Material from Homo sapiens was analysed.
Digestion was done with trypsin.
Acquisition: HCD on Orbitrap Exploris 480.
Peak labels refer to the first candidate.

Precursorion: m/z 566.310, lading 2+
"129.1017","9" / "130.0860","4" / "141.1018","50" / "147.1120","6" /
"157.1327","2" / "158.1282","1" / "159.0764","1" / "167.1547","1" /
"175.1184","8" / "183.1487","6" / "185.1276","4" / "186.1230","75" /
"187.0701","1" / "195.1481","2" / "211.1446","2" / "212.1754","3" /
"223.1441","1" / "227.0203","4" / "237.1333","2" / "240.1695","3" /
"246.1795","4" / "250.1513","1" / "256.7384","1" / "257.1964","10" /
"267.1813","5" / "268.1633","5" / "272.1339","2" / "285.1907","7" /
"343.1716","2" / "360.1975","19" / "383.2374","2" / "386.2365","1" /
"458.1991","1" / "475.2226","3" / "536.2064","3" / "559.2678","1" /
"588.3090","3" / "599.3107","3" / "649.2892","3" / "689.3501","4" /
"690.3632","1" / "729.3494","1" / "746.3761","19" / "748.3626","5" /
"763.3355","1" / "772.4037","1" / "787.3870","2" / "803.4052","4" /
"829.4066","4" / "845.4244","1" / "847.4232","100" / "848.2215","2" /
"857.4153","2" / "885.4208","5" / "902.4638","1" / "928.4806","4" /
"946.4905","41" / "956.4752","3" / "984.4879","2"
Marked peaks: [(158.1282, "a1"), (159.0764, "internal-TG"), (175.1184, "y1"), (186.1230, "b1"), (187.0701, "internal-DA"), (257.1964, "a2"), (267.1813, "b2-H2O"), (268.1633, "b2-NH3"), (272.1339, "y2-NH3"), (285.1907, "b2"), (343.1716, "y3-NH3"), (360.1975, "y3"), (386.2365, "b3"), (458.1991, "y4-NH3"), (475.2226, "y4"), (588.3090, "y5"), (689.3501, "y6"), (729.3494, "y7-NH3"), (746.3761, "y7"), (829.4066, "y8-H2O"), (847.4232, "y8"), (928.4806, "y9-H2O"), (946.4905, "y9")]
Leading candidate: (cam)-KVTGTLDANR
Confidence in the match: more likely than not, 75%
Competing matches: K(cam)VTGTLDANR, less likely, 15%
Taxon: Homo sapiens